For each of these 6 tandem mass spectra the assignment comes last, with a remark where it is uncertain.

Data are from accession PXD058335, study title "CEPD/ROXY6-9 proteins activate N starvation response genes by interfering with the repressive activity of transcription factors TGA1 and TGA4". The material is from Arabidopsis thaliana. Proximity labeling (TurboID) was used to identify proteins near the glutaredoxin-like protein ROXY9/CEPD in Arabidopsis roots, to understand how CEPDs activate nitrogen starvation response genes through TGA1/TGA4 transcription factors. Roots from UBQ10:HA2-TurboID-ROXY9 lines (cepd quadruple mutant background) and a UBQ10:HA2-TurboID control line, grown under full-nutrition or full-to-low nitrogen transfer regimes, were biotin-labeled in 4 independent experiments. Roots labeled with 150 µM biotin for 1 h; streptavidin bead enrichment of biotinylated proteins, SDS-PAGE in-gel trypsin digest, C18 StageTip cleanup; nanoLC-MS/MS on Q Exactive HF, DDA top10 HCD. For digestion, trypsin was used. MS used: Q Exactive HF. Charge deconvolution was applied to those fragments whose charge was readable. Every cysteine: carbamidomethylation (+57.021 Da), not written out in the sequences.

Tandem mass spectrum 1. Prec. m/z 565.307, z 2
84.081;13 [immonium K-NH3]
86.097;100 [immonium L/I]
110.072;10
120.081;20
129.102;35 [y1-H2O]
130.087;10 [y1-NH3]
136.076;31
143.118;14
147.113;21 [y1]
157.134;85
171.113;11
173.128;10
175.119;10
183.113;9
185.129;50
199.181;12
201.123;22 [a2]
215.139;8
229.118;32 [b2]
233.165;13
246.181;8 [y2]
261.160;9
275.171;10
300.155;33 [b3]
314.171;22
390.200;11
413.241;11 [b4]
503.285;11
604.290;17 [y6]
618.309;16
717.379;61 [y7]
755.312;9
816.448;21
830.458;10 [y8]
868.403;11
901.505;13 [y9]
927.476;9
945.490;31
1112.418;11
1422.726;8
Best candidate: LDAIIADGDVK (prob. 80%); alternatively LDAIVAEGDVK (prob. 15%)
Likely interfering peptide: AIEVVDLDQK [z=2] - b2 185.13, y2 275.17, b3 314.17, y3 390.20, y4 503.29, y5 618.31, y7 816.45, y8 945.49

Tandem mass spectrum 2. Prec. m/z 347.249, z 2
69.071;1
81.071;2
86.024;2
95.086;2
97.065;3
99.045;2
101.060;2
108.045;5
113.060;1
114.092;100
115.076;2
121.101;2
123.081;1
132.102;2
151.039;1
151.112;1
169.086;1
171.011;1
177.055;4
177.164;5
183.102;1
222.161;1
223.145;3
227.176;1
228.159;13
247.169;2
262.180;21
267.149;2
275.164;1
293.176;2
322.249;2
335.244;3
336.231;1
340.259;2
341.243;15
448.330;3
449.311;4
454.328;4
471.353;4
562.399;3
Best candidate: no reliable match

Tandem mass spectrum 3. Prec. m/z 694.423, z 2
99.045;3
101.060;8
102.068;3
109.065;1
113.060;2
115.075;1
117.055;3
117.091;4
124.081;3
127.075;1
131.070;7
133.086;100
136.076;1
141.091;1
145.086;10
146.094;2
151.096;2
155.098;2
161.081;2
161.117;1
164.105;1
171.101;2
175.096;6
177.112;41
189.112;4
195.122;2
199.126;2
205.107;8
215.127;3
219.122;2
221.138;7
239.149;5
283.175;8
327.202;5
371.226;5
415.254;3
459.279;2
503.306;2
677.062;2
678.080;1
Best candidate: no reliable match

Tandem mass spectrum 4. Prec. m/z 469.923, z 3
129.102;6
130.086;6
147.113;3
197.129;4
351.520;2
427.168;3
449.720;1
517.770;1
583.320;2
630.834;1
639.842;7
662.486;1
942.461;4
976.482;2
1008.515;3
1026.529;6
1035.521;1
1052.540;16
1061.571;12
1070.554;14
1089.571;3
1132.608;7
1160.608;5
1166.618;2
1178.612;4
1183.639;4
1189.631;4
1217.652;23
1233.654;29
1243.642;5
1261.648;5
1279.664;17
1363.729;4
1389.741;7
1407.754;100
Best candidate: no confident match

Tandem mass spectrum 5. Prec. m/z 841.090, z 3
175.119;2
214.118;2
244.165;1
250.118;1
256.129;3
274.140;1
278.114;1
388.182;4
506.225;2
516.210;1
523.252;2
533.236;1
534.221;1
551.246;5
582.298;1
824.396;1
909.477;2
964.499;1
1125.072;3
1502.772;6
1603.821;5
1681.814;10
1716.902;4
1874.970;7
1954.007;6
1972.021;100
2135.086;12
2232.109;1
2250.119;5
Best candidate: not identified

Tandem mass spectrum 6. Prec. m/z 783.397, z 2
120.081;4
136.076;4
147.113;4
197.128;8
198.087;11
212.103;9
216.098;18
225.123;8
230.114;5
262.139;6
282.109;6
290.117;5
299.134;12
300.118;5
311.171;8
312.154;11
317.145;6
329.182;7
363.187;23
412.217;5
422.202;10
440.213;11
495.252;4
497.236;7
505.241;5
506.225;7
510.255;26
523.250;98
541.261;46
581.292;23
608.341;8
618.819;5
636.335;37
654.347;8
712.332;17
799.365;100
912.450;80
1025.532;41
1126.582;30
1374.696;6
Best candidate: no confident match